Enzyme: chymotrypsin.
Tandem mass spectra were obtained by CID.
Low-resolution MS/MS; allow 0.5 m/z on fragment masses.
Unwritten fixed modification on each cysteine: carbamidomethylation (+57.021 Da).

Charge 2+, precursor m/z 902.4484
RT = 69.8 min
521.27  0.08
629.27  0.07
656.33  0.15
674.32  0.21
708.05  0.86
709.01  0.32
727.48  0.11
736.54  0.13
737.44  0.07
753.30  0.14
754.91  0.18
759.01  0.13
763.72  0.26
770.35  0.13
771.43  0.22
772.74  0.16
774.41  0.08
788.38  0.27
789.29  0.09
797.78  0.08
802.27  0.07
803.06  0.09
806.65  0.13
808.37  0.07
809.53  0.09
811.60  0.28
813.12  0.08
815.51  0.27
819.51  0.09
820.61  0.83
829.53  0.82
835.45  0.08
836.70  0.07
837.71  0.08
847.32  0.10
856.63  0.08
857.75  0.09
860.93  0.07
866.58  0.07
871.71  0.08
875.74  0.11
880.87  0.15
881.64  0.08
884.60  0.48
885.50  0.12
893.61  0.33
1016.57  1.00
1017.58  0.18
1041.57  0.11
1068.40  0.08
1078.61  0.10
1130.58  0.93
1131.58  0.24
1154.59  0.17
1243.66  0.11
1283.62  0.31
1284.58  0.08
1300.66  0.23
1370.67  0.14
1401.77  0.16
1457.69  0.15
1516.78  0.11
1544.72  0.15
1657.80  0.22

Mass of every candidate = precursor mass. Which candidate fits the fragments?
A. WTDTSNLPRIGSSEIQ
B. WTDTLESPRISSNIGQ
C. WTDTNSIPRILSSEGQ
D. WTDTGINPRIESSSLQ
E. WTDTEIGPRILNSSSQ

Best fit: D

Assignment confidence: very strong
Fragment matches: 521.27 is y5, 656.33 is b6-H2O, 674.32 is b6, 759.01 is y14++, 770.35 is b7-H2O, 771.43 is b7-NH3, 788.38 is b7, 789.29 is b7 isotope, 809.53 is y15++, 829.53 is b15++, 893.61 is parent-H2O++, 1016.57 is y9, 1017.58 is y9 isotope, 1041.57 is b9, 1130.58 is y10, 1131.58 is y10 isotope, 1154.59 is b10, 1243.66 is y11, 1283.62 is b11, 1284.58 is b11 isotope, 1300.66 is y12, 1370.67 is b12, 1401.77 is y13, 1457.69 is b13, 1516.78 is y14, 1544.72 is b14, 1657.80 is b15